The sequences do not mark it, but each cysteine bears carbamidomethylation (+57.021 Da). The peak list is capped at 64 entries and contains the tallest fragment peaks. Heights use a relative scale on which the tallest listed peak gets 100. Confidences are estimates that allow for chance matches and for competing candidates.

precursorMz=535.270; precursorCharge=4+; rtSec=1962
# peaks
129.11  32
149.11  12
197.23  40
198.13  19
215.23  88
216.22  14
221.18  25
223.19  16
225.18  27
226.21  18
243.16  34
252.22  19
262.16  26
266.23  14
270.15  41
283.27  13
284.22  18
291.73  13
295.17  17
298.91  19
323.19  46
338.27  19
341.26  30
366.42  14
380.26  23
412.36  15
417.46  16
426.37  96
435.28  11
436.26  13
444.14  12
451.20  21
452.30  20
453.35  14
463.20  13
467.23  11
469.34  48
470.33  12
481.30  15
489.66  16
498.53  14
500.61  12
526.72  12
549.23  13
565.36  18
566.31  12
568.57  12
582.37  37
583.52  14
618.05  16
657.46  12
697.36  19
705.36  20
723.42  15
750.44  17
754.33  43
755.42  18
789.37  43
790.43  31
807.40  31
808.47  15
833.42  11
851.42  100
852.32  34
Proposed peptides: {"EILEAHNPPQGTPGDLGAGHK": 0.99}
Chemical formula: C92H144N28O31
Theoretical neutral mass: 2137.0552 Da
Share of listed intensity explained: 60%
Bonds covered: 11 of 20
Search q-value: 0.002
Precursor neutral mass: 2137.051 Da
Residues the ladder does not order: E1-I2, L3-H6, P9-T12, G17-A18, H20-K21
Fragment assignments:
* 284.22 = y_2
* 341.26 = y_3
* 469.34 = y_5
* 582.37 = y_6
* 291.73 = y_6++
* 697.36 = y_7
* 754.33 = y_8
* 851.42 = y_9
* 426.37 = y_9++
* 618.05 = y_13++
* 723.42 = y_15++
* 243.16 = b_2
* 807.40 = b_7
* 129.11 = y_1-H2O
* 266.23 = y_2-H2O
* 323.19 = y_3-H2O
* 833.42 = y_9-H2O
* 225.18 = b_2-H2O
* 338.27 = b_3-H2O
* 467.23 = b_4-H2O
* 789.37 = b_7-H2O
* 215.23 = a_2
* 412.36 = y_4 or y_13+++
* 565.36 = b_10++ or y_6-NH3
* 470.33 = y_5 isotope
* 583.52 = y_6 isotope
* 755.42 = y_8 isotope
* 808.47 = b_7 isotope
* 852.32 = y_9 isotope

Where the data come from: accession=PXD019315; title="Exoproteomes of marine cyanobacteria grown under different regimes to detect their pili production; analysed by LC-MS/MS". Sample species: Synechococcus sp. Culture supernatants filtered (0.22 µm) and TCA-precipitated; cell pellets in LDS buffer; short SDS-PAGE, in-gel trypsin digestion; nanoLC (Ultimate 3000) Orbitrap Fusion MS/MS; MaxQuant LFQ. The sample: strain: WH7803; genotype: wild type; medium: ASW medium. The protease here was trypsin. Acquisition details: instrument Orbitrap Fusion, fragmentation HCD. MS2 resolution: low (0.5 m/z tolerance).